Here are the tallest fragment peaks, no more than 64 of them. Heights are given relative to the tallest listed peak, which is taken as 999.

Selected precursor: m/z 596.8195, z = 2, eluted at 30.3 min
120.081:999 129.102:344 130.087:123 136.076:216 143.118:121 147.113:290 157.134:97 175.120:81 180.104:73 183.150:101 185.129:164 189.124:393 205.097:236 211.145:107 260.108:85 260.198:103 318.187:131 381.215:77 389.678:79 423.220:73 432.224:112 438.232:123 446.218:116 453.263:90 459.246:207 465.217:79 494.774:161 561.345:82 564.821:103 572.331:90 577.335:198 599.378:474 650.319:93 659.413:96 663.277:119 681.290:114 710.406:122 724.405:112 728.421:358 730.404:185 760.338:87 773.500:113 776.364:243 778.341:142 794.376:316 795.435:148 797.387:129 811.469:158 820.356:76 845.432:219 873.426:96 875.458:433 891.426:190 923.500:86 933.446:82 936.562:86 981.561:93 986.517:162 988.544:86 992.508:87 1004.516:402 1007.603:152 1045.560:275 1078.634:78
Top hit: FGLM(ox)EPELIK (prob. 99%)
Formula: C55H89N11O16S; Bonds covered: 8 of 9; Protein match: inorganic diphosphatase (ppaC, Q6M0Q0); Protein positions: 46-55; Precursor neutral mass: 1191.624 Da; Stretches of unproven order: P6-E7
Peak labels: 120.08 is F immonium, 129.10 is y1-H2O, 130.09 is y1-NH3, 147.11 is y1, 205.10 is b2, 260.20 is y2, 438.23 is y7 2+, 465.22 is b4, 494.77 is y8 2+, 564.82 is precursor-CH4SO 2+, 599.38 is y5, 710.41 is y6-H2O, 728.42 is y6, 820.36 is b7, 875.46 is y7, 933.45 is b8, 981.56 is y9-CH4SO, 988.54 is y8, 1045.56 is y9
Probably mixed in: KYAETGFFDGTIFHR [z=3] - 175.12 is y1, 459.25 is y3, 572.33 is y4, 650.32 is b6, 730.40 is y6, 797.39 is b7, 845.43 is y7

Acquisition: Species in the dataset: Nitratidesulfovibrio vulgaris str. Hildenborough and Methanococcus maripaludis S2. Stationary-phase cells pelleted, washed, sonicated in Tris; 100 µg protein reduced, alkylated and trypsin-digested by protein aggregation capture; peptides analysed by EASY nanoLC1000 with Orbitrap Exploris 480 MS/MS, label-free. Recorded for this sample: treatment: monoculture; material: whole cells; medium: CCMA medium, anaerobic, 37 °C; time: stationary phase. Protein cleavage by trypsin. MS/MS on Orbitrap Exploris 480, fragmentation by HCD.